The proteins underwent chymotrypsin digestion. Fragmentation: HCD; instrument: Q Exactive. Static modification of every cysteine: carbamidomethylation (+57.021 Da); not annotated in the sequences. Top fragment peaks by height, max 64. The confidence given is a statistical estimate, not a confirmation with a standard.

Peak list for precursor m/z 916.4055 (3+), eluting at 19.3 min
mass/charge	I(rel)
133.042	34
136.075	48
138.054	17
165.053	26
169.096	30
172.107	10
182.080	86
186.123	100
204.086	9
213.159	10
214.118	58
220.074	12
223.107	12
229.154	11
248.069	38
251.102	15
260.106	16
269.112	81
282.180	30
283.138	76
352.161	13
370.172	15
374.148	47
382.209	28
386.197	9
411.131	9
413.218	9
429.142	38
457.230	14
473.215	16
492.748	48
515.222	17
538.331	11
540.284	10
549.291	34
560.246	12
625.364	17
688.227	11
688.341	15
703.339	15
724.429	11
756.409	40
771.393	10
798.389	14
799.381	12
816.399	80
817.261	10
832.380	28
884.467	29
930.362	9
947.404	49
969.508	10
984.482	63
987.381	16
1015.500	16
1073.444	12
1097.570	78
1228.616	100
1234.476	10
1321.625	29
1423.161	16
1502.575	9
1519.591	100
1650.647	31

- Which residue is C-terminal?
  Y (tyrosine).

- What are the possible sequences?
  1. NVCVSKQPAIMPGQSYGLEDGSCSY (very high, 99%)

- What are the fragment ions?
  182.080: y1, 269.112: y2, 429.142: y3, 688.227: y6, 817.261: y7, 987.381: y9, 1519.591: y14, 1650.647: y15, 214.118: b2, 374.148: b3, 473.215: b4, 560.246: b5, 688.341: b6, 816.399: b7, 457.230: b8++, 984.482: b9, 492.748: b9++, 1097.570: b10, 549.291: b10++, 1228.616: b11, 799.381: b15++, 251.102: y2-H2O, 411.131: y3-H2O, 1502.575: y14-NH3, 798.389: b7-H2O, 540.284: b10-H2O++, 186.123: a2, 169.096: int(PA), 220.074: int(SC-CO), 248.069: int(SC), 260.106: int(VC), 282.180: int(PAI), 283.138: int(PGQ), 370.172: int(PGQS), 413.218: int(PAIM), 133.042: imm C(cam), 136.075: imm Y

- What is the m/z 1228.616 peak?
  At m/z 1228.616: b11, corresponding to the first 11 residues (NVCVSKQPAIM), charge 1+.

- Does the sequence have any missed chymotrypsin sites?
  2, C-terminal to Y16 and L18.